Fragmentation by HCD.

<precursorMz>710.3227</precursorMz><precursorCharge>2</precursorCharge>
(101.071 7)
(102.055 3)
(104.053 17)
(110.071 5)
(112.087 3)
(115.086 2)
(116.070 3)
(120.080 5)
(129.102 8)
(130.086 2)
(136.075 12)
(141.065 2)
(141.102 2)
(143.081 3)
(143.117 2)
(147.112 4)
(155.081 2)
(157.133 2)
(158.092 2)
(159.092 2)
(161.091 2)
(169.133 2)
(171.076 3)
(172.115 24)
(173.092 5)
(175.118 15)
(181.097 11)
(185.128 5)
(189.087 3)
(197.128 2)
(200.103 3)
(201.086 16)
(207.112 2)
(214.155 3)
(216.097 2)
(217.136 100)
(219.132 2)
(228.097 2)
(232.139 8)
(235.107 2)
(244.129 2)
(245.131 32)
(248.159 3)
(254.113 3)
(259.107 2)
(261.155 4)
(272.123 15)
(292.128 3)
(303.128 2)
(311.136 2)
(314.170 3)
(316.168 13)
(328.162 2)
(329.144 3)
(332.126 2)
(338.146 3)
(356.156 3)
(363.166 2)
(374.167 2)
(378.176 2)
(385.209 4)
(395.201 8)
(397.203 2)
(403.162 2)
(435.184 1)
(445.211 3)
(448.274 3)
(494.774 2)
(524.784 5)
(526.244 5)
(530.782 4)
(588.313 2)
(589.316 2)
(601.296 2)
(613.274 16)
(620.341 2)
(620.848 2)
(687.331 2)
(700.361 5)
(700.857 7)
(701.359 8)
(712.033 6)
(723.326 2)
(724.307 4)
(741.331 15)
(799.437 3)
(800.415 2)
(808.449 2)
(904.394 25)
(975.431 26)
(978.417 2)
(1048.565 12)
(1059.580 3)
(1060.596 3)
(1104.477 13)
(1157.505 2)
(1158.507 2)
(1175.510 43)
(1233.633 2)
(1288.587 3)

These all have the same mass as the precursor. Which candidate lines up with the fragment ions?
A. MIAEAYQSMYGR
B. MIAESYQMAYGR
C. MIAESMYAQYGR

It's A: MIAEAYQSMYGR.

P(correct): 99%
Identified fragments: 101.071: Imm-Q, 102.055: Imm-E, 104.053: Imm-M, 112.087: Imm-R-NH3, 136.075: Imm-Y, 157.133: int IA-CO, 158.092: y1-NH3, 173.092: int AE-CO, 175.118: y1, 185.128: int IA, 201.086: int AE, 207.112: int AY-CO, 216.097: int QS, 217.136: a2, 232.139: y2, 235.107: int AY, 245.131: b2, 254.113: int AEA-H2O, 272.123: int AEA, 292.128: int YQ, 314.170: int IAE, 316.168: b3, 363.166: int AYQ, 378.176: y3-NH3, 385.209: int IAEA, 395.201: y3, 435.184: int AEAY, 445.211: b4, 526.244: y4, 613.274: y5, 723.326: y6-H2O, 724.307: y6-NH3, 741.331: y6, 904.394: y7, 975.431: y8, 1104.477: y9, 1157.505: y10-H2O, 1158.507: y10-H2O M+1, 1175.510: y10, 1288.587: y11